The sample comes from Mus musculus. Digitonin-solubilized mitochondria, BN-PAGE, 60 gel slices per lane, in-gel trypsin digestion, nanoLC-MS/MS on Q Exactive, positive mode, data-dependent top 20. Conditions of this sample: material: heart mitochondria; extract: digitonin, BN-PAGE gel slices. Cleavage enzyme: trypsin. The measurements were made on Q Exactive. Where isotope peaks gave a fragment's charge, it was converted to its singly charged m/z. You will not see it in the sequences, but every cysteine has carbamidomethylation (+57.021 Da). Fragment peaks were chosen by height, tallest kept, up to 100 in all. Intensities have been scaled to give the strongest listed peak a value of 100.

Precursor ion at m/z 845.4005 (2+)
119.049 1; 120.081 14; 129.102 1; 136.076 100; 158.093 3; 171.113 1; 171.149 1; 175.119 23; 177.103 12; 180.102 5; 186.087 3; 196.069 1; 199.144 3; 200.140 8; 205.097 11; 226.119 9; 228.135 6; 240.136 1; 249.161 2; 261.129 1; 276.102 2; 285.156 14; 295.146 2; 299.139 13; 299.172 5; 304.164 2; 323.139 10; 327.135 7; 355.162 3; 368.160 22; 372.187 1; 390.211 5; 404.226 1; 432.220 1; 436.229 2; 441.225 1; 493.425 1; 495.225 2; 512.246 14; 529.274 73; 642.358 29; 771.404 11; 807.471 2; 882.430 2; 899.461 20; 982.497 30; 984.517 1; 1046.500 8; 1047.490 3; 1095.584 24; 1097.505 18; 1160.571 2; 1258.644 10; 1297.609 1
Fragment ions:
- 175.119: y1 +R
- 304.164: y2 +E
- 432.220: y3 +Q
- 529.274: y4 +P
- 642.358: y5 +L
- 771.404: y6 +E
- 899.461: y7 +Q
- 1046.500: y8 +M(ox)
- 205.097: b2 +GF
- 368.160: b3 +Y
- 158.093: y1-17
- 512.246: y4-17
- 882.430: y7-17
- 441.225: y7-18^2+
- 982.497: y8-64
- 1095.584: y9-64
- 1258.644: y10-64
- 177.103: a2
- 226.119: internal-PQ
- 261.129: internal-LM(ox)
- 276.102: internal-M(ox)Q
- 299.139: internal-YY-28
- 327.135: internal-YY
- 355.162: internal-PQE
- 120.081: immonium F
- 136.076: immonium Y
Match: GFYYLM(ox)QELPQER (confident)
PTMs: oxidation on M6
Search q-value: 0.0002
Measured neutral mass: 1688.786 Da